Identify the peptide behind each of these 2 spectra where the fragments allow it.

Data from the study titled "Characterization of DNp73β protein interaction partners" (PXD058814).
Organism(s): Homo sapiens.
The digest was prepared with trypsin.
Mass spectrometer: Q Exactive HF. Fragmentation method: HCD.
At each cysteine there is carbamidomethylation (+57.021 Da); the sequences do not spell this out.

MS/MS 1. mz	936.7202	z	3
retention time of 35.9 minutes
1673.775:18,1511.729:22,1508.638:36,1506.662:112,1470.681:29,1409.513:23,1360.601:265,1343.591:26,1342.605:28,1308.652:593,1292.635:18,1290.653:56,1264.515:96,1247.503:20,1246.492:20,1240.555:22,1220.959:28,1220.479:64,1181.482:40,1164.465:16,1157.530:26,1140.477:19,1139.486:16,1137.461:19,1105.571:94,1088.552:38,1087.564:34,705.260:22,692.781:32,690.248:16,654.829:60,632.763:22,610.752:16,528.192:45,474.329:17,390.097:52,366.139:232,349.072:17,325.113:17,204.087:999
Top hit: none found

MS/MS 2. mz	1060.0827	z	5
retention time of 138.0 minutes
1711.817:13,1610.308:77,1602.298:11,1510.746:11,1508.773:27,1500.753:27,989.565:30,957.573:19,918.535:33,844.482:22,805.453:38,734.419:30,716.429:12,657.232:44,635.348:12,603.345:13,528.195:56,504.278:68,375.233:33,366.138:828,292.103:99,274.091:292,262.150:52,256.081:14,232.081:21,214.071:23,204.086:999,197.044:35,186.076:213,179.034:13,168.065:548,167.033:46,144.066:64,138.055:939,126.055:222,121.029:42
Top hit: VVHAVEVALATFNAESN[+2278.8092]GSYLQLVEISR selected as M+1 90%
Theoretical neutral mass: 5294.3758 Da
Protein: Alpha-2-HS-glycoprotein (AHSG, P12763)
Interpreted peaks: 262.15 y(2) | 375.23 y(3) | 504.28 y(4) | 603.35 y(5) | 716.43 y(6) | 844.48 y(7) | 957.57 y(8) | 635.35 b(6) | 734.42 b(7) | 805.45 b(8) | 918.54 b(9) | 989.57 b(10) | 138.06 oxonium HexNAc fragment | 144.07 oxonium HexNAc fragment | 168.07 oxonium HexNAc-2H2O | 186.08 oxonium HexNAc-H2O | 204.09 oxonium HexNAc | 274.09 oxonium NeuAc-H2O | 292.10 oxonium NeuAc | 366.14 oxonium HexHexNAc | 528.20 oxonium Hex2HexNAc | 657.23 oxonium HexHexNAcNeuAc | 1508.77 Y0++ | 1610.31 Y1++